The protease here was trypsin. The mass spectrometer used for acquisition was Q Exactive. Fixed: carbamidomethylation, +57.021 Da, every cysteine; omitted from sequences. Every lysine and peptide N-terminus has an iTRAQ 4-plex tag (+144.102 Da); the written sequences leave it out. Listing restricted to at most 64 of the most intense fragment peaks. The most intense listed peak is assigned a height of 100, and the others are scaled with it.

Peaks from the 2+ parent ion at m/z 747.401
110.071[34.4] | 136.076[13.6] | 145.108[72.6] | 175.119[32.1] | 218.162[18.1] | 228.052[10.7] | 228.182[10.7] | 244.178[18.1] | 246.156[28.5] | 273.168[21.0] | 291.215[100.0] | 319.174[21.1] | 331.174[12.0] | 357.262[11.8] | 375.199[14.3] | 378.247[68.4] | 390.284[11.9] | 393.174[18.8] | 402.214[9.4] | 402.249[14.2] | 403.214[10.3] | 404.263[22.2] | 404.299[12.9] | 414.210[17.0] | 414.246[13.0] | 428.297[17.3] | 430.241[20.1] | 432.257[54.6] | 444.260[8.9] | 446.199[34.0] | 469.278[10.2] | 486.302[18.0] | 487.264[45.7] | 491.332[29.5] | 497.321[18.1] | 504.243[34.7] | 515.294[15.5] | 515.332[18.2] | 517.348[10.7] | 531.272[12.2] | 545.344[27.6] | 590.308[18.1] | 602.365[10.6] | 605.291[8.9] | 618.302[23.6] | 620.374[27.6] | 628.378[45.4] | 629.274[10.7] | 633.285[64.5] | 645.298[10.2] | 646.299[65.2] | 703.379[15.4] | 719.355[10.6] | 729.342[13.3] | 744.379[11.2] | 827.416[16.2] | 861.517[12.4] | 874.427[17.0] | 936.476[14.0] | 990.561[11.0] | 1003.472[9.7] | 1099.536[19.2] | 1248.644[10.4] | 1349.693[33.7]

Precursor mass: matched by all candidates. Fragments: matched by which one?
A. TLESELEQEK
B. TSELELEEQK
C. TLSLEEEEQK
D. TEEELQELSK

D, i.e. TEEELQELSK.

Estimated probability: 0.99
Marked peaks:
145.11,cleaved tag
218.16,a1
246.16,b1
291.22,y1
375.20,b2
378.25,y2
491.33,y3
504.24,b3
602.37,y4-H2O
605.29,a4
620.37,y4
633.29,b4
861.52,y6
874.43,b6
990.56,y7
1003.47,b7
1099.54,b8-NH3
1248.64,y9